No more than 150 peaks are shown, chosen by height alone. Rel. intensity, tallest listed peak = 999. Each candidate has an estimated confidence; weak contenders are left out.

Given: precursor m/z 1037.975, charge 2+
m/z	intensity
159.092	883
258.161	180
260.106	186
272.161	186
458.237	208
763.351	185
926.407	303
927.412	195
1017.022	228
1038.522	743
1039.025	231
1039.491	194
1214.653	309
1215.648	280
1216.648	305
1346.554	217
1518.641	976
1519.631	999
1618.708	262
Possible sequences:
#1 TGLWVGDC[Carbamidomethyl]FIYNNSSWR | low
#2 TGIWVGDC[Carbamidomethyl]FIYNNSSWR | low
Assignments (best match):
mz,ion
1519.631,y12 M+1
1518.641,y12
159.092,immonium W
926.407,y7
458.237,b4
927.412,y7 M+1
272.161,b3
763.351,y6

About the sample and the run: Proteolysis was carried out with trypsin. Acquired on Q Exactive.